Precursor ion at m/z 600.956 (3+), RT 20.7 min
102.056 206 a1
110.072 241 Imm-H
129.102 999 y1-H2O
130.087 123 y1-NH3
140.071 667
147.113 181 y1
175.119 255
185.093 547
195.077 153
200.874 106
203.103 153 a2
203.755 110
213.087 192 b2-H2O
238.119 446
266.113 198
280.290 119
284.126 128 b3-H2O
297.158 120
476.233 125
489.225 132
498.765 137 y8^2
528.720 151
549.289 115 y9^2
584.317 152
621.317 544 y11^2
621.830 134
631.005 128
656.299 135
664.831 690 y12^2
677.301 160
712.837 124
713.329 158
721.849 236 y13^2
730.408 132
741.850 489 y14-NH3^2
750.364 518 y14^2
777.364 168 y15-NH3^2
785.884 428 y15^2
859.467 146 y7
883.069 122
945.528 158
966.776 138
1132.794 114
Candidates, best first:
1) ETAGNSGSTHEGREQLK (99%)
Modifications: none | Molecular formula: C71H117N25O30 | Calculated mass: 1799.8398 Da | Intensity explained: 54% | Bonds covered: 9 of 16 | Protein: Spermatogenesis-defective protein 39 homolog (VIPAS39, Q9H9C1) | Protein positions: 73-89 | Measured neutral mass: 1799.846 Da | Order not shown by the fragments: E1-T2, G7-S8, E11-L16

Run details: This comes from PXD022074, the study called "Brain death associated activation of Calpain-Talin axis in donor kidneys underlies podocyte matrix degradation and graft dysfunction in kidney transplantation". Material from Homo sapiens was analysed. Sample details: run type: fraction series; material: kidney cortex biopsy, pooled; fraction: gel slice 13. The proteins underwent trypsin digestion. MS/MS acquired on Q Exactive HF.